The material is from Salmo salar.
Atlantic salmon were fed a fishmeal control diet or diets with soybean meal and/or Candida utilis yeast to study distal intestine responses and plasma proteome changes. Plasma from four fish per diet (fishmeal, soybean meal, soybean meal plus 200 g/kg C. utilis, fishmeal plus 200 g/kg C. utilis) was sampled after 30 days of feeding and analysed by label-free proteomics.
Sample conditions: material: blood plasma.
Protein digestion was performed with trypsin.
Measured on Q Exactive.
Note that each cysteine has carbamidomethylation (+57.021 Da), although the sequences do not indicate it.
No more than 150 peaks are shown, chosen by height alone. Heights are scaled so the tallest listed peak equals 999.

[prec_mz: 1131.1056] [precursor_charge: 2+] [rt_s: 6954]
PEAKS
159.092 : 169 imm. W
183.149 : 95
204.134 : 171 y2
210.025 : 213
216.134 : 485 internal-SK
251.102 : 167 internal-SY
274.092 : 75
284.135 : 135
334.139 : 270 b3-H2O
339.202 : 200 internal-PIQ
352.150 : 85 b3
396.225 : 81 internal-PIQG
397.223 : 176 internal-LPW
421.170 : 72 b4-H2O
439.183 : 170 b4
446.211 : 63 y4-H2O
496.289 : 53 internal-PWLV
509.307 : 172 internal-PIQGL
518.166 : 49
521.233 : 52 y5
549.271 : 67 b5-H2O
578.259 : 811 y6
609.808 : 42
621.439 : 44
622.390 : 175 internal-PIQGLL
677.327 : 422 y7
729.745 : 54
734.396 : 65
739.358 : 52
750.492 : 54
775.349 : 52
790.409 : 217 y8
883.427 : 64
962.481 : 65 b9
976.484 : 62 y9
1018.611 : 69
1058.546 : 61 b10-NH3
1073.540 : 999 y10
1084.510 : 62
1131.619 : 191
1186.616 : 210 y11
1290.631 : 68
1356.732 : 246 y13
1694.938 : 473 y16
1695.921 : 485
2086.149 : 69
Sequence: TSYSKPIQGLLPWLVGGEMGK
P(correct): 0.99
Competing matches: nothing close
Modifications: none; Molecular formula: C104H165N25O29S; Calculated mass: 2260.1926 Da; Precursor error: +1.8 ppm; Matched intensity: 76%; Backbone bonds with an ion: 13 of 20; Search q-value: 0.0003; Residues whose order the peaks leave open: T1-Y3, P6-Q8, G17-M19, G20-K21